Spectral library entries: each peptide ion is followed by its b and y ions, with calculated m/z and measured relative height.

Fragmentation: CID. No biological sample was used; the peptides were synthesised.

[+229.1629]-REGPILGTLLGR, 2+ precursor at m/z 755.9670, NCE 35
232.140 = 2 (y2), 345.224 = 15 (y3), 365.235 = 4 (y7 2+), 386.271 = 58 (b1), 448.282 = 4 (b6 2+), 458.309 = 12 (y4), 470.303 = 4 (y9 2+), 476.793 = 8 (b7 2+)
498.814 = 8 (y10 2+), 515.314 = 29 (b2), 527.316 = 38 (b8 2+), 559.356 = 6 (y5), 563.335 = 4 (y11 2+), 572.335 = 10 (b3), 583.858 = 35 (b9 2+), 616.378 = 19 (y6)
640.400 = 60 (b10 2+), 668.911 = 48 (b11 2+), 669.388 = 54 (b4), 729.462 = 35 (y7), 782.472 = 15 (b5), 842.546 = 2 (y8), 895.556 = 21 (b6), 939.599 = 21 (y9)
952.578 = 8 (b7), 996.620 = 100 (y10), 1053.625 = 19 (b8), 1125.663 = 81 (y11), 1166.709 = 19 (b9), 1279.794 = 12 (b10), 1336.815 = 62 (b11)

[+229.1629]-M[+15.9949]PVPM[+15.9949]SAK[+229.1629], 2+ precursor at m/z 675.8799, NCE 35
376.276 = 14 (y1), 377.206 = 55 (b1), 389.720 = 15 (y5 2+), 439.254 = 3 (y6 2+), 447.313 = 7 (y2), 474.258 = 2 (b2), 487.781 = 5 (y7 2+), 534.345 = 8 (y3)
573.327 = 49 (b3), 778.433 = 68 (y5), 817.415 = 2 (b5), 877.501 = 2 (y6), 904.447 = 2 (b6), 974.554 = 100 (y7), 975.484 = 13 (b7)

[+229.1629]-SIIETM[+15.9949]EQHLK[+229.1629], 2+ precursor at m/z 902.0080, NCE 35
317.202 = 20 (b1), 376.276 = 63 (y1), 430.286 = 34 (b2), 442.264 = 7 (y5 2+), 489.360 = 46 (y2), 515.781 = 10 (y6 2+), 543.370 = 46 (b3), 566.305 = 2 (y7 2+)
626.419 = 51 (y3), 630.826 = 7 (y8 2+), 657.832 = 7 (b9 2+), 672.413 = 73 (b4), 687.368 = 7 (y9 2+), 714.374 = 12 (b10 2+), 743.910 = 12 (y10 2+), 754.477 = 37 (y4)
773.461 = 41 (b5), 883.520 = 100 (y5), 920.496 = 5 (b6), 1030.555 = 15 (y6), 1049.539 = 27 (b7), 1131.603 = 32 (y7), 1177.597 = 20 (b8), 1260.646 = 24 (y8)
1314.656 = 22 (b9), 1373.730 = 15 (y9), 1427.740 = 22 (b10), 1486.814 = 5 (y10)

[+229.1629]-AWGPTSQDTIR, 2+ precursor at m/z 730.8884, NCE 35
288.203 = 3 (y2), 301.207 = 34 (b1), 389.251 = 59 (y3), 459.238 = 14 (y8 2+), 487.287 = 40 (b2), 487.749 = 3 (y9 2+), 504.278 = 4 (y4), 544.308 = 31 (b3)
580.788 = 2 (y10 2+), 632.336 = 4 (y5), 641.361 = 2 (b4), 719.368 = 5 (y6), 742.409 = 12 (b5), 820.416 = 2 (y7), 829.441 = 11 (b6), 917.469 = 33 (y8)
957.499 = 16 (b7), 974.490 = 77 (y9), 1072.526 = 100 (b8), 1160.569 = 66 (y10), 1173.574 = 18 (b9), 1286.658 = 20 (b10)

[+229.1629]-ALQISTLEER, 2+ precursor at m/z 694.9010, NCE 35
301.207 = 22 (b1), 304.162 = 55 (y2), 414.291 = 19 (b2), 433.204 = 2 (y3), 542.350 = 42 (b3), 546.288 = 5 (y4), 647.336 = 7 (y5), 655.434 = 34 (b4)
734.368 = 27 (y6), 742.466 = 16 (b5), 843.514 = 21 (b6), 847.452 = 29 (y7), 956.598 = 22 (b7), 975.511 = 29 (y8), 1085.640 = 100 (b8), 1088.595 = 41 (y9)
1214.683 = 36 (b9)